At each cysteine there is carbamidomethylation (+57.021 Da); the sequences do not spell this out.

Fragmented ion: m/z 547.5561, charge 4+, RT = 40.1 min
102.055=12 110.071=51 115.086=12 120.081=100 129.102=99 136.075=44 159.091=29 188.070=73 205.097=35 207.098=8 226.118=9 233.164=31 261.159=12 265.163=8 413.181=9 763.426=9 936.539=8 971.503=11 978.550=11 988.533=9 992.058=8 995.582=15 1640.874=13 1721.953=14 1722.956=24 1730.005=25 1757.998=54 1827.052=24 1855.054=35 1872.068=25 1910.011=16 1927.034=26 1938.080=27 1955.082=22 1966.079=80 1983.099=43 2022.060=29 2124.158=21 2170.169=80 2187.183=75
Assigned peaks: 205.097 y1 +W, 1927.034 y15, 261.159 b2 +FL, 995.582 b8, 1757.998 b14, 1855.054 b15 +P, 1983.099 b16 +Q, 992.058 b16^2+, 413.181 y3-17, 1910.011 y15-17, 978.550 b8-17, 1966.079 b16-17, 233.164 a2, 1730.005 a14, 1827.052 a15, 2187.183 prec, 226.118 internal PQ, 763.426 internal PARKYF, 110.071 H immonium, 120.081 F immonium, 136.075 Y immonium, 159.091 W immonium
Rank 1: FLKKHNLNPARKYFPQW
How sure: 0.90
Calculated mass: 2186.1901 Da | Precursor error: +2.3 ppm | Intensity explained: 60% | Bond coverage: 5 of 16 | Neutral mass: 2186.195 Da

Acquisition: Taxonomy: Homo sapiens. Experimental condition: material: jejunum biopsy tissue; extract: peptides, guanidine HCl homogenate, acetonitrile precipitation, HLB solid phase extraction, reduced and alkylated. Note that the peptides were measured with no protease digestion. Mass spectrometer: Q Exactive.